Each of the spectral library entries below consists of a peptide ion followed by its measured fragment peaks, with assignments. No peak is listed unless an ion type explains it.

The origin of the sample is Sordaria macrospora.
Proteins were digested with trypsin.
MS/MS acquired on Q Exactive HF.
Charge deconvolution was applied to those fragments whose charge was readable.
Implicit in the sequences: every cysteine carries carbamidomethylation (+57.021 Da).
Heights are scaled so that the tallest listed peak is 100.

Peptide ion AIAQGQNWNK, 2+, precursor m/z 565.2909
157.134|100 [a2],
1129.581|84 [p],
185.129|56 [b2],
746.361|41 [y6],
86.097|38 [imm(L/I)],
945.455|32 [y8],
200.103|15 [internal-AQ],
129.103|15 [y1-H2O],
857.392|12 [y7-NH3],
261.156|12 [y2],
561.280|10 [y4],
874.421|9 [y7],
447.240|9 [y3],
147.113|8 [y1],
256.166|7 [b3],
84.082|5 [imm(K-NH3)],
101.071|5 [imm(Q)],
84.045|5 [imm(Q-NH3)],
928.438|4 [y8-NH3],
186.087|4 [internal-QG],
301.131|4 [internal-NW],
729.328|4 [y6-NH3],
130.087|3 [y1-NH3],
300.129|3 [internal-GQN],
273.134|3 [internal-NW-CO],
244.130|3 [y2-NH3],
257.125|3 [internal-AQG]
Chance of being right: 99%

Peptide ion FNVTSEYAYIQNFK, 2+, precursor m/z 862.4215
262.119|100 [b2],
120.081|40 [imm(F)],
1363.656|29 [y11],
1262.605|23 [y10],
883.469|22 [y7],
1046.531|22 [y8],
812.435|20 [y6],
649.371|19 [y5],
536.284|18 [y4],
408.225|16 [y3],
519.257|16 [y4-NH3],
361.188|14 [b3],
245.093|14 [b2-NH3],
1175.576|11 [y9],
136.076|10 [imm(Y)],
234.124|9 [a2],
201.124|8 [internal-VT],
518.274|8 [y4-H2O],
129.103|8 [y1-H2O],
445.208|6 [b4-NH3],
186.124|5 [internal-NV-CO],
294.182|5 [y2],
214.118|5 [internal-NV],
147.113|5 [y1],
462.237|5 [b4],
391.202|4 [y3-NH3],
173.128|4 [internal-VT-CO],
235.106|4 [internal-YA],
444.225|4 [b4-H2O],
297.156|3 [internal-NVT-H2O],
183.113|3 [internal-VT-H2O],
315.166|3 [internal-NVT],
242.151|3 [internal-IQ],
398.172|3 [internal-YAY],
243.109|3 [internal-QN],
380.147|3 [internal-SEY],
130.087|3 [y1-NH3],
451.185|3 [internal-SEYA]
Chance of being right: 99%

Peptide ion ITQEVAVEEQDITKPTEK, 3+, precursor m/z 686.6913
474.256|100 [y4],
1317.653|96 [y11],
1487.766|95 [y13],
1416.727|66 [y12],
1586.829|50 [y14],
187.144|48 [a2],
1188.611|47 [y10],
703.401|42 [y6],
1715.870|38 [y15],
230.114|37 [internal-TQ],
1825.922|37 [y16-H2O],
931.512|34 [y8],
1299.642|28 [y11-H2O],
359.156|28 [internal-TQE],
258.109|27 [internal-QE],
602.352|26 [y5],
215.139|25 [b2],
816.488|22 [y7],
300.156|21 [internal-EVA],
171.113|21 [internal-VA],
1059.573|21 [y9],
240.098|20 [internal-QE-H2O],
325.186|19 [b3-H2O],
229.118|17 [y4-NH3++],
197.129|16 [b2-H2O],
1944.973|16 [y17],
456.245|15 [y4-H2O],
258.145|14 [y2-H2O],
143.118|13 [internal-VA-CO],
147.113|13 [y1],
212.104|13 [internal-TQ-H2O],
458.224|12 [internal-TQEV],
1170.605|12 [y10-H2O],
472.239|11 [b4],
399.226|10 [internal-EVAV],
276.156|9 [y2],
1697.863|9 [y15-H2O]
Chance of being right: 99%